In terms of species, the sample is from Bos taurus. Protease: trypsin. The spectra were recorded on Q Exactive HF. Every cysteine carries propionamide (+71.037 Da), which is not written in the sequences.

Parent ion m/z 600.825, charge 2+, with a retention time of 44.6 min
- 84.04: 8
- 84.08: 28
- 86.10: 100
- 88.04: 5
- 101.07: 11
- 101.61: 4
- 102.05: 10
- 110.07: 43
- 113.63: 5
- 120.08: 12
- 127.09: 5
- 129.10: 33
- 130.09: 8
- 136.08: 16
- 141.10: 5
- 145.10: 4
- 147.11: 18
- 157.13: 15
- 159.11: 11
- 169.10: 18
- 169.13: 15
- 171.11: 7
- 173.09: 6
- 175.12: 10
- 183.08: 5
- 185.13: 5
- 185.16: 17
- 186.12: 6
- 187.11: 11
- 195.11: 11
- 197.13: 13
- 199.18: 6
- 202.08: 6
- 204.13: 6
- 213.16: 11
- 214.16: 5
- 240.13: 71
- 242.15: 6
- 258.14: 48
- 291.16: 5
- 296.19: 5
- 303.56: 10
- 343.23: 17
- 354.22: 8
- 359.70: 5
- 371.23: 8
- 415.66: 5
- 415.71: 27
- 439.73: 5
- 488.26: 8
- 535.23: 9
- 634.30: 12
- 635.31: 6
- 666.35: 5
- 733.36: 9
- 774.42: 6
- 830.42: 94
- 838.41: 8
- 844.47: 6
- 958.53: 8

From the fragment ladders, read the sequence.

Precursor m/z 600.825 at 2+ works out to 1199.635 Da neutral mass.

y ladder from the C-terminus, baseline water + proton = 19.018:
y1 147.11: +128.09 = K
y2 204.13: +57.02 = G
y3 291.16: +87.03 = S
y5 535.23: +244.07 = tentatively D + E, or M(+15.99) + P, order unknown
y6 634.30: +99.07 = V
y7 733.36: +99.06 = V
y8 830.42: +97.06 = P
From: last y ion; to: whole peptide (MH+); difference: 370.22 = a gap, not read here

b series from the N-terminal end, starting value H+ (1.007):
b2 187.11: +186.10 = tentatively S + V, order unknown
b3 258.14: +71.03 = A
b4 371.23: +113.09 = L/I

Partial sequence: <186.10>ALPVV<244.07>SGK. L stands for leucine or isoleucine, which have the same mass.

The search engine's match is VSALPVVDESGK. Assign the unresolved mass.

186.10 = VS (calculated 186.100)
244.07 = DE (calculated 244.070)
Calculated mass 1199.640 Da; observed 1199.635 Da.

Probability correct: 0.99
Identified fragments:
- 147.11: y1
- 204.13: y2
- 291.16: y3
- 535.23: y5
- 634.30: y6
- 733.36: y7
- 830.42: y8
- 415.71: y8++
- 187.11: b2
- 258.14: b3
- 371.23: b4
- 129.10: y1-H2O
- 130.09: y1-NH3
- 186.12: y2-H2O
- 169.10: b2-H2O
- 240.13: b3-H2O
- 159.11: a2
- 343.23: a4
- 157.13: int(AL-CO)
- 169.13: int(PV-CO)
- 185.13: int(AL)
- 197.13: int(PV)
- 296.19: int(PVV)
- 84.04: imm E-H2O
- 84.08: imm K-NH3
- 86.10: imm L/I
- 88.04: imm D
- 102.05: imm E